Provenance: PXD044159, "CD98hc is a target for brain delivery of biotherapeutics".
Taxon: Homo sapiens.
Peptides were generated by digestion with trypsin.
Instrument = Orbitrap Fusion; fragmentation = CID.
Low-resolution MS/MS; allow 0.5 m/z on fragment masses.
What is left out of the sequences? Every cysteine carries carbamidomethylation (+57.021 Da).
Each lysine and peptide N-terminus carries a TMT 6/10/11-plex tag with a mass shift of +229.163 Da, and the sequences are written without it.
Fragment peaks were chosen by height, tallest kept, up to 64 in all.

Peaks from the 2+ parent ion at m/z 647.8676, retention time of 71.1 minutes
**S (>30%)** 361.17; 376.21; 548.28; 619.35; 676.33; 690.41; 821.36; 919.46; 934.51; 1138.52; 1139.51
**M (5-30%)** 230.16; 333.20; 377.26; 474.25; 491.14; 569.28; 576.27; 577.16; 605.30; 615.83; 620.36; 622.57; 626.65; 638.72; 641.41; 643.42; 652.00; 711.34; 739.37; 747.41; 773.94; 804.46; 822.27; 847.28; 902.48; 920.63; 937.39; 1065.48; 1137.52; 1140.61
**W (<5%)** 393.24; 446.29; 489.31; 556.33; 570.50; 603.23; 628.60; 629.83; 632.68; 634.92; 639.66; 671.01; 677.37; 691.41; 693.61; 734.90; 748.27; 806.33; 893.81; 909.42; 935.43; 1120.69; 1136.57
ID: MLMAAGDK
Confidence in the match: confident, 99%
Mods: only the fixed ones
Molecular formula: C50[13C]8H101N11[15N]2O15S2
Calculated monoisotopic mass: 1293.7191 Da
Share of listed intensity explained: 62%
Cleavages seen: 7 of 7
From protein: Parvalbumin alpha (PVALB, P20472)
Position in protein: 85-92
Neutral mass: 1293.721 Da
Order not fixed by the main ion series: none
Assignments:
333.20	a1
361.17	b1
376.21	y1
377.26	y1 M+1
446.29	a2
474.25	b2
491.14	y2
548.28	y3
605.30	b3
619.35	y4
620.36	y4 M+1
638.72	precursor-H2O++
676.33	b4
677.37	b4 M+1
690.41	y5
691.41	y5 M+1
747.41	b5
748.27	b5 M+1
821.36	y6
822.27	y6 M+1
919.46	b7
920.63	b7 M+1
934.51	y7
935.43	y7 M+1